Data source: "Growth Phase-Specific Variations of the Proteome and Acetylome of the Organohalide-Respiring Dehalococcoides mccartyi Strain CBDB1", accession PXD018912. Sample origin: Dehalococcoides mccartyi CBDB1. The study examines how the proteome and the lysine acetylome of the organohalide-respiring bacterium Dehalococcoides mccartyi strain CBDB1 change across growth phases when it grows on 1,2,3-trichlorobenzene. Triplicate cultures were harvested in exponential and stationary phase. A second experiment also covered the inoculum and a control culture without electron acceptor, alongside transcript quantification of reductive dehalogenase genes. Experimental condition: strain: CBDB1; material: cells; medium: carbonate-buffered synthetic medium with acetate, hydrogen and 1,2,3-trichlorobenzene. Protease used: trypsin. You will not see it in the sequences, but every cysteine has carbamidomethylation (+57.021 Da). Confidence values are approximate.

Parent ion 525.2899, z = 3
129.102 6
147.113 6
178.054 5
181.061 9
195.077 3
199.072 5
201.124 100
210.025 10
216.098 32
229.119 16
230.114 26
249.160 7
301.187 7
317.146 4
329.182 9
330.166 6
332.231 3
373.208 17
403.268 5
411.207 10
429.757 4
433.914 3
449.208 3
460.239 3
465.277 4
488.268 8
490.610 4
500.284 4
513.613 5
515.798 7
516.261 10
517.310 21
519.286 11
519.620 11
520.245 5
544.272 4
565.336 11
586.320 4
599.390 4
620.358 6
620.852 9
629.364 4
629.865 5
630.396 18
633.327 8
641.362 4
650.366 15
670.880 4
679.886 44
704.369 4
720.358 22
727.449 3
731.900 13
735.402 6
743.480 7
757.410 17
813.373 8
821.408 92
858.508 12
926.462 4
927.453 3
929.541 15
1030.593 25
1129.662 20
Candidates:
1) SQTQVTADIINAGKK (confident)
Modifications: none; Chemical formula: C66H116N20O24; Precursor error: +0.5 ppm; Backbone bonds with an ion: 12 of 14; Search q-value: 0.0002; From protein: D-3-phosphoglycerate dehydrogenase (serA, A0A916KM34); Precursor neutral mass: 1572.848 Da; Order not fixed by the main ion series: S1-Q2, G13-K14
Fragment assignments: 147.113 y1, 332.231 y3, 403.268 y4, 517.310 y5, 630.396 y6, 743.480 y7, 858.508 y8, 429.757 y8++, 929.541 y9, 465.277 y9++, 1030.593 y10, 515.798 y10++, 1129.662 y11, 565.336 y11++, 629.364 y12++, 679.886 y13++, 216.098 b2, 317.146 b3, 544.272 b5, 129.102 y1-H2O, 500.284 y5-NH3, 620.358 y12-H2O++, 620.852 y12-NH3++, 670.880 y13-H2O++, 735.402 y14-NH3++, 199.072 b2-NH3, 813.373 b8-H2O, 926.462 b9-H2O, 927.453 b9-NH3, 519.286 p-H2O+++, 519.620 p-NH3+++, 201.124 int. VT, 229.119 int. DI, 230.114 int. QT, 329.182 int. TQV, 629.865 y12++ isotope